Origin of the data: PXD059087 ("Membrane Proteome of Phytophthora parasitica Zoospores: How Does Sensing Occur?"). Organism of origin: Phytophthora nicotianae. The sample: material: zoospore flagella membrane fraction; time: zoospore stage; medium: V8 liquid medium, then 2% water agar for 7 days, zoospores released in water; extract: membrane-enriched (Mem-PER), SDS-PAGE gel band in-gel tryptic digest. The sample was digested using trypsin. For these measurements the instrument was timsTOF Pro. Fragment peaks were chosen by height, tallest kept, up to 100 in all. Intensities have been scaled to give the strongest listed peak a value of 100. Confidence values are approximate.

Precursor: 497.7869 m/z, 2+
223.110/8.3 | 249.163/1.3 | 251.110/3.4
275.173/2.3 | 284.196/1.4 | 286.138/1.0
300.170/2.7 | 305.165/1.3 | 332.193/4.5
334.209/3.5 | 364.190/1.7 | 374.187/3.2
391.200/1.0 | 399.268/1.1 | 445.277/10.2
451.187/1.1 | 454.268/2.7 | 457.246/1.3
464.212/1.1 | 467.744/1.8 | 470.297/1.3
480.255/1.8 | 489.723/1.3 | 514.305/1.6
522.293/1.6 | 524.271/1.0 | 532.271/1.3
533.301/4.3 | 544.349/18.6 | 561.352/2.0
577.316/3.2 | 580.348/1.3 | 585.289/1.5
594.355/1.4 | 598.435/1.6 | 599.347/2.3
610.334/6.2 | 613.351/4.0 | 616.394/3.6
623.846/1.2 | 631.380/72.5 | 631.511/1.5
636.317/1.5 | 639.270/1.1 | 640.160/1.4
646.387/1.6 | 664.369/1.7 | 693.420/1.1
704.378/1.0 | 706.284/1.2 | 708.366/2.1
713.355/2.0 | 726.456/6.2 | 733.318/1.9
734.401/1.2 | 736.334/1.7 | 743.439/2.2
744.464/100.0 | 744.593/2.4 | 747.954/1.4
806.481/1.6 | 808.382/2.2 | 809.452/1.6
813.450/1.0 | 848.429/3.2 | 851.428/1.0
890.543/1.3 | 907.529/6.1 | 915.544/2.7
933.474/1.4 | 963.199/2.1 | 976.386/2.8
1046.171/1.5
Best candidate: SYLSVIGQK
Confidence in the match: near certain
Modifications: none
Mass error: +9.8 ppm
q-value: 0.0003
Measured neutral mass: 993.559 Da
Ion assignments: [(275.173, "y(2)"), (332.193, "y(3)"), (445.277, "y(4)"), (544.349, "y(5)"), (631.380, "y(6)"), (744.464, "y(7)"), (907.529, "y(8)"), (454.268, "y(8)^2"), (364.190, "b(3)"), (726.456, "y(7)-H2O"), (223.110, "a(2)")]